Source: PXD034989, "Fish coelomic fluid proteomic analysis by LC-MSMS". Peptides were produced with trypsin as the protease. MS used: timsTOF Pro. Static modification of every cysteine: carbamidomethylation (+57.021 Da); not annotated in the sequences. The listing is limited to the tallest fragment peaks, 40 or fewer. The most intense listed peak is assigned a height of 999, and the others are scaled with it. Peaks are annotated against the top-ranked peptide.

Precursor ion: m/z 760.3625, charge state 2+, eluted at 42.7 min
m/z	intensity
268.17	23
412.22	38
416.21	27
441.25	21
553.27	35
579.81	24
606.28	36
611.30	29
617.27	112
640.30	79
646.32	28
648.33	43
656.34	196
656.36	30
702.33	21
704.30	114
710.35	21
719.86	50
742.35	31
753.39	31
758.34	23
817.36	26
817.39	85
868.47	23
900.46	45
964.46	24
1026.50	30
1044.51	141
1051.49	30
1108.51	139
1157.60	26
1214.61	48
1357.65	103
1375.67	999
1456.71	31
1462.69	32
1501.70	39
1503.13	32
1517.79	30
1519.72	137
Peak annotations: 617.27 = y5, 704.30 = y6, 817.39 = y7, 964.46 = y8, 1051.49 = y9, 1108.51 = y10, 611.30 = y11++, 1375.67 = y13, 1462.69 = y14, 412.22 = b5, 553.27 = y5-CH4SO, 640.30 = y6-CH4SO, 753.39 = y7-CH4SO, 900.46 = y8-CH4SO, 1044.51 = y10-CH4SO, 1157.60 = y11-CH4SO, 1214.61 = y12-CH4SO, 1357.65 = y13-H2O, 1519.72 = precursor, 268.17 = int PGL
Call: GSPGLGSFLSHEGM(+15.99)K, very high
Modifications: oxidation on M14 | Calculated mass: 1518.7137 Da | Precursor mass error: -2.1 ppm | Matched intensity: 75% | Cleavages seen: 9 of 14 | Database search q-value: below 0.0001 | From protein: Fibrinogen alpha chain isoform X1 (fga, A0A1S3SBW9) | Residues: 644-658 | Measured neutral mass: 1518.710 Da | Order not shown by the fragments: P3-G4, H11-K15